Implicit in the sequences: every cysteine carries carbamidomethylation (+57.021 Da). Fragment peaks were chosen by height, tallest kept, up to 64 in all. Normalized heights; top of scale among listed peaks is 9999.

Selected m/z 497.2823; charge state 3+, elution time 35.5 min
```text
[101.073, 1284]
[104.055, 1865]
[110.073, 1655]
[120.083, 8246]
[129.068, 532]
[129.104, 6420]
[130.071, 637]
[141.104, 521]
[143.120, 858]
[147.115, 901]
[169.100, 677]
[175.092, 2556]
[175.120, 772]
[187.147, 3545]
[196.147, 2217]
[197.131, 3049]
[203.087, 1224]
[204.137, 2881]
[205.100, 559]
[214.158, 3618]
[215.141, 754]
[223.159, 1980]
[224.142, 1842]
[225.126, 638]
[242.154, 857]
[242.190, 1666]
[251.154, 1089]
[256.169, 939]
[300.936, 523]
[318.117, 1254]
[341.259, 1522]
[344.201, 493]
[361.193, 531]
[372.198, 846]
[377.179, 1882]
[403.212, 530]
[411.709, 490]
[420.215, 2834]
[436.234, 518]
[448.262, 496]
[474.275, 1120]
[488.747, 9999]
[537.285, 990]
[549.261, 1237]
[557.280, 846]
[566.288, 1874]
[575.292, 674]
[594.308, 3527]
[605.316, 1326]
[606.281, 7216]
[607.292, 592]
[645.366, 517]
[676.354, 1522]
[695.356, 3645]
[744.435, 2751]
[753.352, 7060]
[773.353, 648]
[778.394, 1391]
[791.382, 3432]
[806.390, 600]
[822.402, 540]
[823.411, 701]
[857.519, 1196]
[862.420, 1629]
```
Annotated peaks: imm. Q (101.073), imm. F (120.083), y1 (175.120), b2 (242.190), b3 (341.259), y7-18^2 (403.212), y3 (436.234), y4 (537.285), y11-18^2 (566.288), y11^2 (575.292), y5 (594.308), y6 (695.356), y7-17 (806.390), y7 (823.411)
Possible peptides:
  LKVPAGTQTGTNFR (99%)
Mods: none
Error: +13.5 ppm
Explained intensity: 22%
Backbone bonds with an ion: 8 of 13
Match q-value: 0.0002
Measured neutral mass: 1488.825 Da
Residues the ladder does not order: L1-K2, P4-T7, N12-F13
Another precursor seems to contribute: MADAMIEGR (2+, m/z 497.23): b2 (203.087), b3 (318.117), y4 (474.275), y5 (605.316), y6 (676.354), y7 (791.382), y8 (862.420)

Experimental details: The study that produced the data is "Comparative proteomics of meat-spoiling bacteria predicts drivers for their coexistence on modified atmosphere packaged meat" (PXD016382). Recorded for this sample: material: bacterial cells; medium: meat simulation medium; time: exponential growth phase. Protease: trypsin. The peptide ions were fragmented by HCD; the mass spectrometer was Q Exactive HF-X.